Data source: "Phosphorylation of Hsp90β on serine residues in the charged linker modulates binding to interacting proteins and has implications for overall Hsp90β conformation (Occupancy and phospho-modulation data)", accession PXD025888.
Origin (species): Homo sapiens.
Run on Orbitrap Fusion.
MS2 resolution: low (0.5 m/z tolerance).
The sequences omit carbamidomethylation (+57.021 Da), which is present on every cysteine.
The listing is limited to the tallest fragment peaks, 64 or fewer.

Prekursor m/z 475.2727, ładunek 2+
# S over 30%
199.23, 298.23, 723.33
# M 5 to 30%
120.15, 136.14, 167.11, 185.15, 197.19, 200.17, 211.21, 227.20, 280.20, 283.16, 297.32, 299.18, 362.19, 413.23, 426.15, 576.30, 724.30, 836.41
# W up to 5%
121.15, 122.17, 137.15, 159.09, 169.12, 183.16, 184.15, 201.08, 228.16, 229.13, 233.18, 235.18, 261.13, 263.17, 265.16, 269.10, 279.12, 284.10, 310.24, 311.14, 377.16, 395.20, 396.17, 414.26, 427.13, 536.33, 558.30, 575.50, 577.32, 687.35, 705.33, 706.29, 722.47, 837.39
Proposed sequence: LIFYDLR[Label:13C(6)15N(4)]
Assignment confidence: 99%
Theoretical neutral mass: 948.5308 Da | Precursor mass error: +0.0 ppm | Matched intensity: 77% | Bond coverage: 6 of 6
Interpreted peaks:
185.15 y1
298.23 y2
413.23 y3
576.30 y4
723.33 y5
362.19 y5(2+)
836.41 y6
227.20 b2
167.11 y1-H2O
280.20 y2-H2O
395.20 y3-H2O
558.30 y4-H2O
705.33 y5-H2O
199.23 a2
120.15 immonium F
136.14 immonium Y
414.26 y3 M+1
577.32 y4 M+1
724.30 y5 M+1
837.39 y6 M+1